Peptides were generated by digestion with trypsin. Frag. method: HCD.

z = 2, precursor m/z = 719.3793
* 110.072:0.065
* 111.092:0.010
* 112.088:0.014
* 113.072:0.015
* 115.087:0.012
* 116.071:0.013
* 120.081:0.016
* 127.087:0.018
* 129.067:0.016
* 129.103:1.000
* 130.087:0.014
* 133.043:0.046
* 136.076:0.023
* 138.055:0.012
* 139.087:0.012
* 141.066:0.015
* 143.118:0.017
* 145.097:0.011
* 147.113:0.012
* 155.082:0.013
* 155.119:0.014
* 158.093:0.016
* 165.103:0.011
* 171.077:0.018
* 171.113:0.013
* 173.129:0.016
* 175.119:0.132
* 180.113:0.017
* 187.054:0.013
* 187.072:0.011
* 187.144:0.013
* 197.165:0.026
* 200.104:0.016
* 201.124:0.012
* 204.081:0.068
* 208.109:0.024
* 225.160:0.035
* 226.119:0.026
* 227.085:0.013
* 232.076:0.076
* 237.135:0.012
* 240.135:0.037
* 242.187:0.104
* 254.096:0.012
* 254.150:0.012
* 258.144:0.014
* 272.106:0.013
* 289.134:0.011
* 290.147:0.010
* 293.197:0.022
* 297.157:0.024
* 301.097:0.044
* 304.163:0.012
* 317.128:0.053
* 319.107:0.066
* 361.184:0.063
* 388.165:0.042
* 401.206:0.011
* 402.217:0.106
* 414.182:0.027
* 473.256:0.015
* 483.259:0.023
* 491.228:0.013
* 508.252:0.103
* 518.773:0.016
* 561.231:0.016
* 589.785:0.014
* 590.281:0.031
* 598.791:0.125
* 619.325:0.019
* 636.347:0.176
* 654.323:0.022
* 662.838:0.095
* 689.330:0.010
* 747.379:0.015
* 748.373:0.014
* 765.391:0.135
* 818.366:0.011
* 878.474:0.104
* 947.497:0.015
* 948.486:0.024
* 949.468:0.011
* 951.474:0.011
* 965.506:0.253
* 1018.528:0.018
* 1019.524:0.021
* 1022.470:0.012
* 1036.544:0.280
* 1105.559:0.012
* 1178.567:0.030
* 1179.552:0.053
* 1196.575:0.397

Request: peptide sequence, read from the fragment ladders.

With m/z 719.3793 and charge 2+, the precursor has a neutral mass of 1436.744 Da.

The y ions, taken from the C-terminus, build up from water plus a proton (19.018):
y1 175.119: +156.101 = R
y2 304.163: +129.044 = E
y3 361.184: +57.021 = G
y4 508.252: +147.068 = F
y5 636.347: +128.095 = K
y6 765.391: +129.044 = possibly E
y7 878.474: +113.083 = L/I
y8 965.506: +87.032 = S
y9 1036.544: +71.038 = A
y10 1196.575: +160.031 = C(+57.02)
Gap from the last y ion to MH+: 241.18 = a mass that would fit K + L/I

b ions: N-terminus first, starting mass one proton (1.007):
b2 242.187: +241.180 = a mass that would fit K + L/I
b3 402.217: +160.030 = C(+57.02)
b4 473.256: +71.039 = A

Reading, N- to C-terminus: [241.180 Da]C(+57.02)ASL[129.044 Da]KFGER (unresolved stretches are given as masses). Leu and Ile weigh the same, so both are written L.

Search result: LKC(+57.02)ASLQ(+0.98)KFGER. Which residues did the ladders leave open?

Gap 241.180 -> LK (241.179)
Gap 129.044 -> Q(+0.98) (129.043)
Peptide mass: 1436.745 Da (calculated).

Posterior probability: 0.99
Assignments:
  175.119 y1
  304.163 y2
  361.184 y3
  508.252 y4
  636.347 y5
  765.391 y6
  878.474 y7
  965.506 y8
  483.259 y8²⁺
  1036.544 y9
  518.773 y9²⁺
  1196.575 y10
  598.791 y10²⁺
  662.838 y11²⁺
  242.187 b2
  402.217 b3
  473.256 b4
  158.093 y1-NH3
  491.228 y4-NH3
  619.325 y5-NH3
  747.379 y6-H2O
  947.497 y8-H2O
  948.486 y8-NH3
  1018.528 y9-H2O
  1019.524 y9-NH3
  1178.567 y10-H2O
  1179.552 y10-NH3
  589.785 y10-H2O²⁺
  590.281 y10-NH3²⁺
  654.323 y11-NH3²⁺
  225.160 b2-NH3
  173.129 internal SL-CO
  187.072 internal GE
  201.124 internal SL
  204.081 internal C(+57.02)A-CO
  232.076 internal C(+57.02)A
  258.144 internal Q(+0.98)K
  289.134 internal KC(+57.02)
  301.097 internal C(+57.02)AS-H2O
  319.107 internal C(+57.02)AS
  401.206 internal ASLQ(+0.98)
  112.088 Imm-R-NH3
  120.081 Imm-F
  133.043 Imm-C(cam)